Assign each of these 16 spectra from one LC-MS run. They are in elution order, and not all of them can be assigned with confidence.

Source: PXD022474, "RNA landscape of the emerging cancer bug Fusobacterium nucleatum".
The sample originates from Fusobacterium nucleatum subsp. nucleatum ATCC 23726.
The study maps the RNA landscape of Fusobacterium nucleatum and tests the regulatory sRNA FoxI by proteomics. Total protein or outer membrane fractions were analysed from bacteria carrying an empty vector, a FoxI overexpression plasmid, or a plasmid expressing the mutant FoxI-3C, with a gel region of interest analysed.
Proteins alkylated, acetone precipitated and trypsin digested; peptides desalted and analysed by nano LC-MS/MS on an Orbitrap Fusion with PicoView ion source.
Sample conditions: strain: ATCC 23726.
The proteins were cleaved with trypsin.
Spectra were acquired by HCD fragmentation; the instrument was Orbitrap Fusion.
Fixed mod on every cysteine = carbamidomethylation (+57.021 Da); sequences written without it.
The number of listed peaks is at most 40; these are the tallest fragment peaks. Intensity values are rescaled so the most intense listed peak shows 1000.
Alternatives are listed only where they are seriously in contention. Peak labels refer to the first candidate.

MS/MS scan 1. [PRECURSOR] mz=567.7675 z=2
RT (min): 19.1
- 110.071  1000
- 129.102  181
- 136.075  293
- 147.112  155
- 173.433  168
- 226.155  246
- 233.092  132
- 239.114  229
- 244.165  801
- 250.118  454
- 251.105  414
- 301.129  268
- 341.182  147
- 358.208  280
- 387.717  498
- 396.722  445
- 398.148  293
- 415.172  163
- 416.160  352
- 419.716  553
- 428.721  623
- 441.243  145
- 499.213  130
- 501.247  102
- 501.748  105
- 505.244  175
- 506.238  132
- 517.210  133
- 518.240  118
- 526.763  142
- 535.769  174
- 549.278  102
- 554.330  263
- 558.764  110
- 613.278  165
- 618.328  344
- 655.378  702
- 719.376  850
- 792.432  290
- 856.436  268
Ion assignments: 147.112 y1 +K; 244.165 y2 +P; 358.208 y3 +N; 505.244 y4 +M(ox); 618.328 y5 +L; 719.376 y6 +T; 856.436 y7 +H; 428.721 y7++; 416.160 b3 +N(deam)YH; 517.210 b4 +T; 129.102 y1-H2O; 226.155 y2-H2O; 341.182 y3-NH3; 441.243 y4-CH4SO; 554.330 y5-CH4SO; 655.378 y6-CH4SO; 792.432 y7-CH4SO; 396.722 y7-CH4SO++; 419.716 y7-H2O++; 501.247 y8-H2O++; 398.148 b3-H2O; 251.105 a2; 535.769 precursor-CH4SO++; 558.764 precursor-H2O++; 239.114 int(HT); 301.129 int(YH); 110.071 immonium H; 136.075 immonium Y; 501.748 y8-H2O++ isotope
Matches:
#1 N(deam)YHTLM(ox)NPK (98%)
Modified residues: deamidation on N1 and oxidation on M6 | Formula: C49H75N13O16S | Protein's organism: Fusobacterium nucleatum

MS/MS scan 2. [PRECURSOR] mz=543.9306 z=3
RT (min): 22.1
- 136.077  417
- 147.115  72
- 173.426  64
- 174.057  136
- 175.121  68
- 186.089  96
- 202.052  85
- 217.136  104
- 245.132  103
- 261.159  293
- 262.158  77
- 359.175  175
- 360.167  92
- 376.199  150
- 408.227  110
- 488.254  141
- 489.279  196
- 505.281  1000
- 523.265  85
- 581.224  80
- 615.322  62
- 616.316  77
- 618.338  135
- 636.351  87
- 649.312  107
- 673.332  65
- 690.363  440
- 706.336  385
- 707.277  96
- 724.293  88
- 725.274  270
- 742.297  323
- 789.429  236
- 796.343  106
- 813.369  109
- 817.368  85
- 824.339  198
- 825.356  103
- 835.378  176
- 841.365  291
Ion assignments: 147.115 y1 +K; 261.159 y2 +N; 408.227 y3 +F; 505.281 y4 +P; 690.363 y6 +GQ; 789.429 y7 +V; 742.297 b7; 841.365 b8 +V; 488.254 y4-NH3; 616.316 y5-NH3; 673.332 y6-NH3; 725.274 b7-NH3; 824.339 b8-NH3; 813.369 a8; 186.089 int(GQ); 217.136 int(PF-CO); 245.132 int(PF); 359.175 int(PFN)
Matches:
#1 W(diox)AGHNSGVVGQPFNK (90%)
Modified residues: dioxidation on W1 | Formula: C72H104N22O22 | Protein's organism: Fusobacterium nucleatum

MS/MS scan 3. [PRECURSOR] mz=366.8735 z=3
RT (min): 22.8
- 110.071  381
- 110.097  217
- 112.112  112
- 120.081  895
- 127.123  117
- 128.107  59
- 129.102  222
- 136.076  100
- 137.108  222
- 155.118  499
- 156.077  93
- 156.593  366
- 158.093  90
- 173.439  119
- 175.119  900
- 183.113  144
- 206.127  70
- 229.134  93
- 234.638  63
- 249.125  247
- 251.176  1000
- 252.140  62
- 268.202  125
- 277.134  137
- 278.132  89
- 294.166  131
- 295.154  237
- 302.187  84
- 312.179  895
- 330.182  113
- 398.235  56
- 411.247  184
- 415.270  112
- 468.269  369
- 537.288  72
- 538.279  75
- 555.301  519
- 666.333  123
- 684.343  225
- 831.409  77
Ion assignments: 175.119 y1 +R; 312.179 y2 +H; 156.593 y2++; 411.247 y3 +V; 206.127 y3++; 468.269 y4 +G; 234.638 y4++; 555.301 y5 +S; 684.343 y6 +E; 831.409 y7 +F; 268.202 b2 +(+26)-LK; 415.270 b3 +F; 158.093 y1-NH3; 294.166 y2-H2O; 295.154 y2-NH3; 537.288 y5-H2O; 538.279 y5-NH3; 666.333 y6-H2O; 251.176 b2-NH3; 112.112 a1; 110.071 immonium H; 120.081 immonium F
Matches:
#1 (+26)-LKFESGVHR (90%)
Modified residues: an acetaldehyde adduct on the N-terminus | Protein's organism: Fusobacterium nucleatum

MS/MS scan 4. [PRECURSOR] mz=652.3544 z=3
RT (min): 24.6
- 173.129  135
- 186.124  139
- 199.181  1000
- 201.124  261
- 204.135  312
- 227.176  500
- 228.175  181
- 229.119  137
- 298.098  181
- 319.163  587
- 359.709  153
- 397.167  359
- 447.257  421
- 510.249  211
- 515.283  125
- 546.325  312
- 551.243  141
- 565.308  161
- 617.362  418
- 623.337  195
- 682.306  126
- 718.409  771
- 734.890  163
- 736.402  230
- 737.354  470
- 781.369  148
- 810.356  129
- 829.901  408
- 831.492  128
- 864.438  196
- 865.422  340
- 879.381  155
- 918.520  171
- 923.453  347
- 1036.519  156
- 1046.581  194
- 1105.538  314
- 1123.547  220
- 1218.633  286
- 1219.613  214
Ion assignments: 204.135 y2 +GK; 319.163 y3 +D; 447.257 y4 +K; 546.325 y5 +V; 617.362 y6 +A; 718.409 y7 +T; 359.709 y7++; 831.492 y8 +I; 918.520 y9 +S; 1046.581 y11 +GA; 1218.633 y13 +GN(deam); 734.890 y15++ +HL; 864.438 y17++ +VC; 227.176 b2 +II; 623.337 b5 +VCH; 1036.519 b10; 1123.547 b11 +S; 186.124 y2-H2O; 515.283 y11-NH3++; 510.249 b10-NH3++; 1105.538 b11-H2O; 1219.613 b12-NH3; 199.181 a2; 173.129 int(SI-CO); 201.124 int(SI); 298.098 int(CH); 397.167 int(VCH)
Matches:
#1 IIVCHLGN(deam)GASITAVKDGK picked at isotope +1 (90%)
Modified residues: deamidation on N8 | Formula: C84H144N24O27S | Protein's organism: Fusobacterium nucleatum

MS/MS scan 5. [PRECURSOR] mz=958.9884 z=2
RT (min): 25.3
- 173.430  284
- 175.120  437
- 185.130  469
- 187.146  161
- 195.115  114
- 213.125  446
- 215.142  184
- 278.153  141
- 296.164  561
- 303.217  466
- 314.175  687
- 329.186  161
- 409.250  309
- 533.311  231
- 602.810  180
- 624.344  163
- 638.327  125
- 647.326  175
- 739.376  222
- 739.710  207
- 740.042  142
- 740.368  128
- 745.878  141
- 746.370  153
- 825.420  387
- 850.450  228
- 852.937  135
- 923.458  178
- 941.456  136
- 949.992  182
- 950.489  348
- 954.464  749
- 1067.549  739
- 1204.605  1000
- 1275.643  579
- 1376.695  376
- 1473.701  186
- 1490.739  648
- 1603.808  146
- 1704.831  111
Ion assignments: 175.120 y1 +R; 303.217 y2 +K; 533.311 y4 +TE; 825.420 y6 +YE; 954.464 y7 +E; 1067.549 y8 +I; 1204.605 y9 +H; 602.810 y9++; 1275.643 y10 +A; 638.327 y10++; 1376.695 y11 +T; 1490.739 y12 +N; 745.878 y12++; 1603.808 y13 +I; 852.937 y14++ +T; 213.125 b2 +(ac)-GI; 314.175 b3 +T; 850.450 b8; 1473.701 y12-NH3; 195.115 b2-H2O; 296.164 b3-H2O; 409.250 b4-H2O; 624.344 b6-H2O; 185.130 a2; 949.992 precursor-H2O++; 950.489 precursor-NH3++; 187.146 int(IT-CO); 215.142 int(IT); 329.186 int(TIN)
Matches:
#1 (ac)-GITINTAHIEYETEKR (85%)
Modified residues: acetylation on the N-terminus | Formula: C83H133N23O29 | Protein's organism: Fusobacterium nucleatum

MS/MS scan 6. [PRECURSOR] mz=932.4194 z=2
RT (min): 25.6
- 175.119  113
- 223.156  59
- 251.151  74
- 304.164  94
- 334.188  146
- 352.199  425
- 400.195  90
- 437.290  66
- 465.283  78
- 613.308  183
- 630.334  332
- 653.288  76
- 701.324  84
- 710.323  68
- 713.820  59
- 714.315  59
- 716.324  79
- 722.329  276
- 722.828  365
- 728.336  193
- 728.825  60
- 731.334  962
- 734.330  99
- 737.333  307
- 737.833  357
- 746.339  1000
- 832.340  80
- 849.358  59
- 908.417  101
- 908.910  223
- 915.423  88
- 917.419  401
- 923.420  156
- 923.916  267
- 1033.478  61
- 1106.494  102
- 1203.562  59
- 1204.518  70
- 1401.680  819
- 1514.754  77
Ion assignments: 175.119 y1 +R; 630.334 y6; 400.195 y4-NH3; 613.308 y6-NH3; 728.336 y7-NH3; 923.420 precursor-H2O++; 923.916 precursor-NH3++
Matches:
#1 KEDPASPWLGDNVNAGR, carrying a calcium ion in place of two protons (+37.947 Da) at an undetermined site (40%)

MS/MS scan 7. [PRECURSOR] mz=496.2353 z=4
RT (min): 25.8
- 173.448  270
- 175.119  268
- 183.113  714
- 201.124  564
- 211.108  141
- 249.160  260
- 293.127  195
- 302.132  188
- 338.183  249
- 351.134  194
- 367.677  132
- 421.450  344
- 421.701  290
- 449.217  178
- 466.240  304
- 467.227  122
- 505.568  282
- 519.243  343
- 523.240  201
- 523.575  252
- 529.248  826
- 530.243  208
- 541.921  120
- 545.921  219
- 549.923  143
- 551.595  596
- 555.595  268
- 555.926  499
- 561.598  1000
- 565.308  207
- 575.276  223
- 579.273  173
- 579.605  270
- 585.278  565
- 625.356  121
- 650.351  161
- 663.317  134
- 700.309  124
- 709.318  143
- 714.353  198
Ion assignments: 175.119 y1 +R; 338.183 y2 +Y; 466.240 y3 +Q; 565.308 y4 +V; 505.568 y12+++; 529.248 y13+++ +A; 561.598 y14+++ +P; 421.450 y14++++; 585.278 y15+++ +A; 709.318 b13++; 449.217 y3-NH3; 351.134 y5-NH3++; 211.108 b2-H2O; 700.309 b13-H2O++; 201.124 a2; 421.701 y14++++ isotope
Matches:
#1 EVAPAWRPNGSVDVQYR with a calcium ion in place of two protons (+37.947 Da) (unlocalised) (90%)
Protein's organism: Fusobacterium nucleatum

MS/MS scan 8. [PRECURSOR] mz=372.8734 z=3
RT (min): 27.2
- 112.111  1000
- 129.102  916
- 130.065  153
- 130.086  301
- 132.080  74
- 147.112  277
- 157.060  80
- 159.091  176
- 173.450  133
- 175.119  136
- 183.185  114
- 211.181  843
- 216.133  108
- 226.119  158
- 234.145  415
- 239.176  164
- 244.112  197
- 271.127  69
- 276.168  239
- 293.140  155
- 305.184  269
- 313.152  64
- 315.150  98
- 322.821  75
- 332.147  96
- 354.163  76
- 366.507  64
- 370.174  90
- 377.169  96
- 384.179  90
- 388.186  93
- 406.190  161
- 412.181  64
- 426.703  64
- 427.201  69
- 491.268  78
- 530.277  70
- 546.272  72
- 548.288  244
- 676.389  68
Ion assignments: 147.112 y1 +K; 234.145 y2 +S; 305.184 y3 +A; 491.268 y4 +W; 548.288 y5 +G; 676.389 y6 +K; 239.176 b2 +(+26)-VL; 129.102 y1-H2O; 130.086 y1-NH3; 216.133 y2-H2O; 530.277 y5-H2O; 276.168 b5-H2O++; 211.181 a2; 244.112 int(GW); 388.186 int(SDKG); 159.091 immonium W
Matches:
#1 (+26)-VLSDKGWASK (85%)
Modified residues: an acetaldehyde adduct on the N-terminus | Protein's organism: Fusobacterium nucleatum

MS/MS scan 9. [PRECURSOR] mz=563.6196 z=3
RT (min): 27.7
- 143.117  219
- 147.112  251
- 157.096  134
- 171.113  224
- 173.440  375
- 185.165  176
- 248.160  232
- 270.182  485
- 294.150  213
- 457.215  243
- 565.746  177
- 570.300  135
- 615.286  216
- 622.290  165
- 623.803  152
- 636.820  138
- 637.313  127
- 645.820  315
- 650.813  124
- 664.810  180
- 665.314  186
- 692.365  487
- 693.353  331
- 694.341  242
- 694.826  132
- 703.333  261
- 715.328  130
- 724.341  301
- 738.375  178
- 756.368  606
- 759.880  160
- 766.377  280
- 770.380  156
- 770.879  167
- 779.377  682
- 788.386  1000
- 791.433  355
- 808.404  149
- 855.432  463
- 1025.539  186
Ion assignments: 147.112 y1 +K; 248.160 y2 +T; 645.820 y11++; 703.333 y12++ +D; 759.880 y13++ +I; 788.386 y14++ +G; 171.113 b2 +IG; 622.290 b11++; 636.820 y11-H2O++; 637.313 y11-NH3++; 694.341 y12-H2O++; 694.826 y12-NH3++; 779.377 y14-H2O++; 143.117 a2
Matches:
#1 IGIDGSKLEYEVVTK with a calcium ion in place of two protons (+37.947 Da); the site is not settled (90%)
Protein's organism: Fusobacterium nucleatum

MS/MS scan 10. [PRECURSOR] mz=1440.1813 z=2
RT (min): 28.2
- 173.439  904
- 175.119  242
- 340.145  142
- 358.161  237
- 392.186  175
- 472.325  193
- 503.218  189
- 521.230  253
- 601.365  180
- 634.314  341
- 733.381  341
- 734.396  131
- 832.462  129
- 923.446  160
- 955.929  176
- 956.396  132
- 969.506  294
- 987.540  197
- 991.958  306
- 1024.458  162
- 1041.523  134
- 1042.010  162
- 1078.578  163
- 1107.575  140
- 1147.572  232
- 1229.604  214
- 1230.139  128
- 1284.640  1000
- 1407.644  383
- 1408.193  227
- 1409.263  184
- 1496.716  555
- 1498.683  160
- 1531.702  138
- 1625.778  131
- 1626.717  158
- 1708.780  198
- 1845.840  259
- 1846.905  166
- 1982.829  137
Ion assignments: 175.119 y1 +R; 472.325 y4 +LAL; 601.365 y5 +E; 987.540 y9; 1147.572 y10 +C; 1284.640 y11 +H; 1496.716 y13 +PD; 1625.778 y14 +E; 358.161 b3 +ELD; 521.230 b4 +Y; 634.314 b5 +L; 733.381 b6 +V; 969.506 b8 +VH; 340.145 b3-H2O; 503.218 b4-H2O
Matches:
#1 ELDYLVVHHM(ox)EPDHCGSIEELALR picked at isotope +1 (98%)
Modified residues: oxidation on M10 | Formula: C124H192N34O41S2 | Protein's organism: Fusobacterium nucleatum

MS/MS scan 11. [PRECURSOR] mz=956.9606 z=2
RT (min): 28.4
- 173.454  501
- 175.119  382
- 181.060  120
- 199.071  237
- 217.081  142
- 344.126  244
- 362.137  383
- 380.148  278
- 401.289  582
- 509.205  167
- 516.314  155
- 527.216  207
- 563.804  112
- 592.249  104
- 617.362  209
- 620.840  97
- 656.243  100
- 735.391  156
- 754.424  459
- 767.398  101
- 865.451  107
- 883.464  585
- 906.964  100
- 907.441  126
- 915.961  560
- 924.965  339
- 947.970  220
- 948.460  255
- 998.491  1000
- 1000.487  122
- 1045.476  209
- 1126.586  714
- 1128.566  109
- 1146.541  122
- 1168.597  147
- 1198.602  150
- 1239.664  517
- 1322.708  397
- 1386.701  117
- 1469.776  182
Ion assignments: 175.119 y1 +R; 401.289 y3 +LL; 516.314 y4 +D; 617.362 y5 +T; 754.424 y6 +H; 883.464 y7 +E; 998.491 y8 +D; 1126.586 y9 +K; 563.804 y9++; 1239.664 y10 +L; 1386.701 y11 +M(ox); 767.398 y12++ +F; 217.081 b2 +(ac)-SS; 380.148 b3 +Y; 527.216 b4 +F; 865.451 y7-H2O; 1322.708 y11-CH4SO; 1469.776 y12-CH4SO; 735.391 y12-CH4SO++; 199.071 b2-H2O; 362.137 b3-H2O; 509.205 b4-H2O; 656.243 b5-H2O; 924.965 precursor-CH4SO++; 947.970 precursor-H2O++; 948.460 precursor-NH3++
Matches:
#1 (ac)-SSYFM(ox)LKDEHTDLLR (85%)
Modified residues: acetylation on the N-terminus and oxidation on M5 | Formula: C84H129N21O28S | Protein's organism: Fusobacterium nucleatum

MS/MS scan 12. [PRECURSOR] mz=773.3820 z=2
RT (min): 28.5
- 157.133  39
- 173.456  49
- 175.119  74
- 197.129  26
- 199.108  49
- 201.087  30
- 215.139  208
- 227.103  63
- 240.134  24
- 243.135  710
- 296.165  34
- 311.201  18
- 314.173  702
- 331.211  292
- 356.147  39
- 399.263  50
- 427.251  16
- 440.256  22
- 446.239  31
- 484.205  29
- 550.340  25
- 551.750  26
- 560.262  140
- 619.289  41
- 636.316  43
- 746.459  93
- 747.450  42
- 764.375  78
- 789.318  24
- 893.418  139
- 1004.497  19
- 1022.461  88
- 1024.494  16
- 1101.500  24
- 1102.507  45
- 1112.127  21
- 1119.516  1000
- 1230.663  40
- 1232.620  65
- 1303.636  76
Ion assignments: 175.119 y1 +R; 331.211 y3 +GV; 446.239 y4 +D; 636.316 y5 +W(kyn); 764.375 y6 +Q; 893.418 y7 +E; 1022.461 y8 +E; 1119.516 y9 +P; 560.262 y9++; 1303.636 y11 +AL; 243.135 b2 +LE; 314.173 b3 +A; 619.289 y5-NH3; 1101.500 y9-H2O; 551.750 y9-NH3++; 296.165 b3-H2O; 215.139 a2; 199.108 int(PE-CO); 201.087 int(EA); 227.103 int(PE); 356.147 int(PEE); 484.205 int(PEEQ)
Matches:
#1 LEALPEEQW(kyn)DGVR (90%)
Modified residues: oxidation to kynurenine on W9 | Formula: C67H104N18O24 | Protein's organism: Fusobacterium nucleatum

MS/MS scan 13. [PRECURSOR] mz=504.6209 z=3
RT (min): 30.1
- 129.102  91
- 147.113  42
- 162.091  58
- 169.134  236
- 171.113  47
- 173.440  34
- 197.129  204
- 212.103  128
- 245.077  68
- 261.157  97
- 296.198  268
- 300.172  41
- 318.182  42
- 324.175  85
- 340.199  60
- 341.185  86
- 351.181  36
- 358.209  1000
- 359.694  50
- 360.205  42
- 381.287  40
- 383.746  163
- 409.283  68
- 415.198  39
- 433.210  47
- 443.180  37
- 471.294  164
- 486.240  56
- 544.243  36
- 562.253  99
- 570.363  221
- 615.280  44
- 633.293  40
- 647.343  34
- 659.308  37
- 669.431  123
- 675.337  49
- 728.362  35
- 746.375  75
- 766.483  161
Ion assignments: 147.113 y1 +K; 261.157 y2 +N; 358.209 y3 +P; 471.294 y4 +I; 570.363 y5 +V; 669.431 y6 +V; 766.483 y7 +P; 383.746 y7++; 318.182 b2 +(ac)-FK; 433.210 b3 +D; 562.253 b4 +E; 675.337 b5 +I; 746.375 b6 +A; 129.102 y1-H2O; 340.199 y3-H2O; 341.185 y3-NH3; 300.172 b2-H2O; 415.198 b3-H2O; 544.243 b4-H2O; 728.362 b6-H2O; 162.091 a1; 647.343 a5; 169.134 int(PV-CO); 197.129 int(PV); 212.103 int(PN); 245.077 int(DE); 296.198 int(PVV); 409.283 int(PVVI)
Matches:
#1 (ac)-FKDEIAPVVIPNK (80%)

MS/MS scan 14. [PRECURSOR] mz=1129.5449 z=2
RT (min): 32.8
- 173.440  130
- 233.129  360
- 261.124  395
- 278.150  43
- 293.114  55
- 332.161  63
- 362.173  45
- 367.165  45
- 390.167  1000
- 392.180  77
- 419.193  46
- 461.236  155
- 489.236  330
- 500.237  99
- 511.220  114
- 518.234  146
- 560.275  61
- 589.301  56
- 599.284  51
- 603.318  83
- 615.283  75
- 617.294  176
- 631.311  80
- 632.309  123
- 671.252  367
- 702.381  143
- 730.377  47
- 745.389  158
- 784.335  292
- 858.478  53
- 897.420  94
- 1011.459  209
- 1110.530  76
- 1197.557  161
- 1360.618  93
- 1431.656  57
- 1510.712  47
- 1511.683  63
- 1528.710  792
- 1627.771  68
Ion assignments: 367.165 y3 +GM(diox)K; 511.220 y5 +GS; 671.252 y6 +C; 784.335 y7 +I; 897.420 y8 +I; 1011.459 y9 +N; 1110.530 y10 +V; 1197.557 y11 +S; 599.284 y11++; 1360.618 y12 +Y; 1431.656 y13 +A; 1528.710 y14 +P; 1627.771 y15 +V; 631.311 b6; 730.377 b7 +V; 293.114 y2-NH3; 1510.712 y14-H2O; 1511.683 y14-NH3; 603.318 a6; 702.381 a7; 233.129 int(PY-CO); 261.124 int(PY); 332.161 int(PAY); 390.167 int(PYE); 392.180 int(YEV); 419.193 int(PAYS); 489.236 int(PYEV)
Matches:
#1 AGIPYEVPAYSVNIICGSGM(diox)K (85%)
Modified residues: dioxidation on M20 | Formula: C99H156N24O32S2 | Protein's organism: Fusobacterium nucleatum

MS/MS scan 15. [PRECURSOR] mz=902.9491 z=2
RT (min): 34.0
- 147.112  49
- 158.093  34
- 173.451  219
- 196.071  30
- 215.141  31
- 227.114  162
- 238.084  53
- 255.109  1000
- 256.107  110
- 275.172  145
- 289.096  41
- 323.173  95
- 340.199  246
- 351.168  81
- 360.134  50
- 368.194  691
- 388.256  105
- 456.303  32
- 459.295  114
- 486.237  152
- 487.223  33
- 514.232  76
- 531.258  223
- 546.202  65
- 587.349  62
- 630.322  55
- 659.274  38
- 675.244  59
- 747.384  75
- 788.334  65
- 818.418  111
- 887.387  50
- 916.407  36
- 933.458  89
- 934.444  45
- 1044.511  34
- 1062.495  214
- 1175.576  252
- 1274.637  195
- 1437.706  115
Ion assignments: 147.112 y1 +K; 275.172 y3 +GA; 388.256 y4 +I; 459.295 y5 +A; 587.349 y6 +Q; 747.384 y7 +C; 818.418 y8 +A; 933.458 y9 +D; 1062.495 y10 +E; 1175.576 y11 +I; 1274.637 y12 +V; 1437.706 y13 +Y; 255.109 b2 +(+26)-NN; 368.194 b3 +L; 531.258 b4 +Y; 630.322 b5 +V; 238.084 b2-NH3; 351.168 b3-NH3; 514.232 b4-NH3; 227.114 a2; 340.199 a3; 289.096 int(CQ); 360.134 int(ACQ)
Matches:
#1 (+26)-NNLYVIEDACQAIGAK (85%)
Modified residues: an acetaldehyde adduct on the N-terminus | Protein's organism: Fusobacterium nucleatum

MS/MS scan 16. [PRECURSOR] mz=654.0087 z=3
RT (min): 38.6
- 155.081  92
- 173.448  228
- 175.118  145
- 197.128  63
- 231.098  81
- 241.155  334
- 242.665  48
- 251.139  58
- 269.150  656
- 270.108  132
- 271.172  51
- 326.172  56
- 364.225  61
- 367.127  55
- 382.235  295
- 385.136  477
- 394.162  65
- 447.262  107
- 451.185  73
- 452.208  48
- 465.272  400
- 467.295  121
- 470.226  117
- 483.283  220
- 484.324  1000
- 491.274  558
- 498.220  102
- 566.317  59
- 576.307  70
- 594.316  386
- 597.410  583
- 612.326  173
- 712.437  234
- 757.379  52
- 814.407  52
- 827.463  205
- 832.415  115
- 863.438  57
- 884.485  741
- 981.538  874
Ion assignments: 175.118 y1 +R; 484.324 y4 +PVI; 242.665 y4++; 597.410 y5 +I; 712.437 y6 +D; 827.463 y7 +D; 884.485 y8 +G; 981.538 y9 +P; 491.274 y9++; 269.150 b2 +(+26)-EL; 382.235 b3 +L; 483.283 b4 +T; 612.326 b5 +E; 832.415 b7 +YG; 467.295 y4-NH3; 251.139 b2-H2O; 364.225 b3-H2O; 465.272 b4-H2O; 594.316 b5-H2O; 757.379 b6-H2O; 814.407 b7-H2O; 241.155 a2; 155.081 int(PG); 197.128 int(PV); 231.098 int(TE); 270.108 int(PGD); 326.172 int(DIP); 385.136 int(PGDD); 394.162 int(TEY); 451.185 int(TEYG); 498.220 int(PGDDI)
Matches:
#1 (+26)-ELLTEYGFPGDDIPVIR (90%)
Modified residues: an acetaldehyde adduct on the N-terminus | Protein's organism: Fusobacterium nucleatum